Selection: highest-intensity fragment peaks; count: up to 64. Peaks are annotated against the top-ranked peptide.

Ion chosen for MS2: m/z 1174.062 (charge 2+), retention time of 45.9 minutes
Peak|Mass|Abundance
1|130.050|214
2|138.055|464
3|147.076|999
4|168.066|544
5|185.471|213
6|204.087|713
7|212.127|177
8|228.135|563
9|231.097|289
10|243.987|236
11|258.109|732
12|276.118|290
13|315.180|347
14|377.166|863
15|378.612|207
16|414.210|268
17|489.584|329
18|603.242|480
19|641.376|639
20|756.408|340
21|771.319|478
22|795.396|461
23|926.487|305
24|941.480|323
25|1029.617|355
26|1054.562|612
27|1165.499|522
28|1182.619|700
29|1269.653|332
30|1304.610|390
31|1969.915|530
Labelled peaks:
mz,ion
130.050,y(1)-17
147.076,y(1)
228.135,b(2)
231.097,internal TE
258.109,y(2)-18
276.118,y(2)
315.180,internal WK
377.166,y(3)
414.210,b(3)
641.376,b(5)
756.408,b(6)
941.480,b(8)
1054.562,b(9)
1165.499,y(11)
1182.619,b(10)
1269.653,b(11)
Ranked matches:
#1 VQWKVDNALQSGNSQESVTEQ (0.99)
Modified residues: none; Molecular formula: C98H155N29O38; Calculated mass: 2346.1088 Da; Matched intensity: 58%; Cleavages seen: 11 of 20

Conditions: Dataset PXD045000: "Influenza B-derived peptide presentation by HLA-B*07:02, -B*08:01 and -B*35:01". The sample was obtained from Homo sapiens. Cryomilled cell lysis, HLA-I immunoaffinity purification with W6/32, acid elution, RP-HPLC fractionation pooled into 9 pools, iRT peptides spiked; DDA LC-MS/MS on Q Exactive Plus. Recorded for this sample: strain: C1R.B*07:02; material: B-lymphoblastoid cells; genotype: transfected with HLA-B*07:02; treatment: uninfected; extract: HLA class I peptides immunopurified with W6/32 antibody; fraction: pool 5. These are peptides measured without any protease digest.